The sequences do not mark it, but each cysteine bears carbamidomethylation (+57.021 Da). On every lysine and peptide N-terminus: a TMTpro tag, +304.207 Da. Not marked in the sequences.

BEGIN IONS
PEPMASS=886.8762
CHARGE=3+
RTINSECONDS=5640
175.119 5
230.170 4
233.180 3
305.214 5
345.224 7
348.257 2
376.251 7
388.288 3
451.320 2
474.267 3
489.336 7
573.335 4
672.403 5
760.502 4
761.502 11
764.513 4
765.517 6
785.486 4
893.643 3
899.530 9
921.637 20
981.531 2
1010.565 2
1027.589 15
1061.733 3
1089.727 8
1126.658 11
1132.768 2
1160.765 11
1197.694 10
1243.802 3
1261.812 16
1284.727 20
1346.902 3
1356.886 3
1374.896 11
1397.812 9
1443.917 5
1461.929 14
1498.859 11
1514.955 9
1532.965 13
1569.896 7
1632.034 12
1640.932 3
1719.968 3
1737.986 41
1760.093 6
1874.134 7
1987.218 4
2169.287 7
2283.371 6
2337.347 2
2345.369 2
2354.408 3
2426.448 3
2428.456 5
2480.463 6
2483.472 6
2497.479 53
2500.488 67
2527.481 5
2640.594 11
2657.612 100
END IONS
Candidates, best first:
1. ALKPAATLSAVQNLVVEGLR	almost certain
PTMs: only the fixed ones | Elemental formula: C107[13C]14H210N28[15N]4O33 | Theoretical neutral mass: 2657.6089 Da | Intensity explained: 53% | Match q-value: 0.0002 | Protein's organism: Rattus norvegicus | Neutral mass: 2657.607 Da
What each peak is: 175.12 = y1 | 305.21 = intact tag | 345.22 = y3 | 348.26 = a1 | 376.25 = b1 | 474.27 = y4 | 489.34 = b2 | 573.34 = y5 | 672.40 = y6 | 785.49 = y7 | 893.64 = a3 | 899.53 = y8 | 921.64 = b3 | 1010.57 = y9-NH3 | 1027.59 = y9 | 1061.73 = a5 | 1089.73 = b5 | 1126.66 = y10 | 1132.77 = a6 | 1160.77 = b6 | 1197.69 = y11 | 1243.80 = b7-H2O | 1261.81 = b7 | 1284.73 = y12 | 1346.90 = a8 | 1356.89 = b8-H2O | 1374.90 = b8 | 1397.81 = y13 | 1443.92 = b9-H2O | 1461.93 = b9 | 1498.86 = y14 | 1514.96 = b10-H2O | 1532.97 = b10 | 1569.90 = y15 | 1632.03 = b11 | 1640.93 = y16 | 1719.97 = y17-H2O | 1737.99 = y17 | 1760.09 = b12 | 1874.13 = b13 | 1987.22 = b14 | 2283.37 = y19 | 2354.41 = b18-NH3

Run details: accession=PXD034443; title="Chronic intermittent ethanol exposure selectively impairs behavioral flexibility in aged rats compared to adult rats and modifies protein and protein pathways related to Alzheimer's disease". Derived from Rattus norvegicus. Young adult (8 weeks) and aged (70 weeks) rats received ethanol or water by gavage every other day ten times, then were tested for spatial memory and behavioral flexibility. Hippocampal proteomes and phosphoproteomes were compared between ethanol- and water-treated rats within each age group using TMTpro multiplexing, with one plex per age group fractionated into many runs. Recorded for this sample: material: hippocampus; time: aged (70 weeks old at start); tmt mix: ethanol gavage and water gavage rats; fraction: 1. For digestion, trypsin was used. The measurements were made on Q Exactive HF.